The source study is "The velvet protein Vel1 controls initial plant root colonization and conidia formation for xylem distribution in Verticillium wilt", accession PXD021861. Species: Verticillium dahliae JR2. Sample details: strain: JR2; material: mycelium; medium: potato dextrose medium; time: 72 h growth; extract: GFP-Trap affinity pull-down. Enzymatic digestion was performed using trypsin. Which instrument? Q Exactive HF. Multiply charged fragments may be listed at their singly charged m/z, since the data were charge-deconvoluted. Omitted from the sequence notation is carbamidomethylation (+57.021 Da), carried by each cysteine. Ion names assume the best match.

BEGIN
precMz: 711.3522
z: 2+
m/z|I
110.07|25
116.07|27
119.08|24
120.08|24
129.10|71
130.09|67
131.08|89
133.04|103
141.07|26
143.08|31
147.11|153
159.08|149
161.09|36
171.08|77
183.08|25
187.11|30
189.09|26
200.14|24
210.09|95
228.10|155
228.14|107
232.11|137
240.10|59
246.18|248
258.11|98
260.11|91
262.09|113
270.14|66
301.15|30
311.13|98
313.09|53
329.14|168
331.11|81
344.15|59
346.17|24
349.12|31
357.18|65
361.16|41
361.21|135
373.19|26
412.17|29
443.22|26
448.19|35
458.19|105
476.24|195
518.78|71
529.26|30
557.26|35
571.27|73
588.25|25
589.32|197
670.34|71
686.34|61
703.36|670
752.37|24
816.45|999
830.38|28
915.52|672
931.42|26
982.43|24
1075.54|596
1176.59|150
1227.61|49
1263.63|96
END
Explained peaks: 816.45: y7, 915.52: y8, 703.36: y6, 1075.54: y9, 246.18: y2, 589.32: y5, 476.24: y4, 329.14: b4-H2O, 228.10: b3-H2O, 147.11: y1, 1176.59: y10, 159.08: b2, 232.11: int. CV-CO, 361.21: y3, 262.09: int. TC, 228.14: int. IN, 458.19: int. NLDD, 133.04: immonium C(cam), 1263.63: y11, 260.11: int. CV, 131.08: a2, 331.11: int. STC-H2O, 171.08: int. ST-H2O, 129.10: y1-H2O, 130.09: y1-NH3, 686.34: y6-NH3, 344.15: int. LDD, 161.09: int. ST-CO, 448.19: int. STCV, 349.12: int. STC, 189.09: int. ST, 373.19: int. CVI, 141.07: b2-H2O, 588.25: b6-H2O, 200.14: int. IN-CO
Proposed peptide: ASSTCVINLDDVK, almost certain
PTMs: only the fixed ones
Molecular formula: C58H100N16O23S
Error: +2.1 ppm
Bonds covered: 11 of 12
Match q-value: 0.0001
Order taken from the database: A1-S2